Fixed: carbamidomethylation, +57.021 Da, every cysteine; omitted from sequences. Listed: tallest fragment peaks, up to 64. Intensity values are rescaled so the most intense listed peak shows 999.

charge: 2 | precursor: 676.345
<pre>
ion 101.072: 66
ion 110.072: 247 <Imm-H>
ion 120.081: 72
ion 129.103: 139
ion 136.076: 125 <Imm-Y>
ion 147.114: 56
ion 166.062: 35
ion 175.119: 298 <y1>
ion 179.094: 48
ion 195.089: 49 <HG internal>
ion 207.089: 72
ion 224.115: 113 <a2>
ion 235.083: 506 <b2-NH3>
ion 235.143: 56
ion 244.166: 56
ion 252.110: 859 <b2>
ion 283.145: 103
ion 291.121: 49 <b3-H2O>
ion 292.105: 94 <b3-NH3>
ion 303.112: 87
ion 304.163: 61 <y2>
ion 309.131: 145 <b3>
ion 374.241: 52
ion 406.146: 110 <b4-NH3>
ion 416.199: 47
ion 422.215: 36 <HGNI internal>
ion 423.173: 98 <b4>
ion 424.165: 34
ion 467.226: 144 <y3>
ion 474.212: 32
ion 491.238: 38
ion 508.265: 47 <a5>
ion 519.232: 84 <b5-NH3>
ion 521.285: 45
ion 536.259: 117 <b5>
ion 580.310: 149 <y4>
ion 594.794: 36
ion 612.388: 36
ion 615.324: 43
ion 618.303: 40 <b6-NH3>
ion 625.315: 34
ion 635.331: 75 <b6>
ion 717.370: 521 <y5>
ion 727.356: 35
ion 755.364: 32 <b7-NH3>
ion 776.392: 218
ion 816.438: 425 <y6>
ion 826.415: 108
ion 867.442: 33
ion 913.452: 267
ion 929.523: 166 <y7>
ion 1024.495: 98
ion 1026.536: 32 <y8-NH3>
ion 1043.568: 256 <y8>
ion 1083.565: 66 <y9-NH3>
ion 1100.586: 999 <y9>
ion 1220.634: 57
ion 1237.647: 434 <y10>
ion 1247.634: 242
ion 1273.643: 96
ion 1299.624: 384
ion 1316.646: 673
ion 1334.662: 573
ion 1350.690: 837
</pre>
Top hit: NHGNIVHLYER (99%)
Mods: none
Formula: C59H90N20O17
Monoisotopic mass: 1350.6793 Da
Cleavages seen: 10 of 10
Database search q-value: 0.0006
Source protein: Pyruvate carboxylase (SMACR_05967, A0A8S8ZUM7)
Protein positions: 240-250
Measured neutral mass: 1350.675 Da
Cleavage: one end was not made by the enzyme
Order not fixed by the main ion series: none

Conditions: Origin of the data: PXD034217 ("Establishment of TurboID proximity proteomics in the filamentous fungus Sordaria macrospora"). The sample analysed here came from Sordaria macrospora. Experimental condition: material: mycelium; medium: Sordaria Westergaard's medium with 50 nM biotin and 40 mg/L arginine; time: 4 days growth; treatment: biotin boost 10 µM, 30 min; extract: biotin affinity purification (Strep-Tactin). Digested with trypsin. Instrument: Q Exactive HF. Peaks come from MaxQuant's processed lists, in which most multiply charged fragments are given as 1+.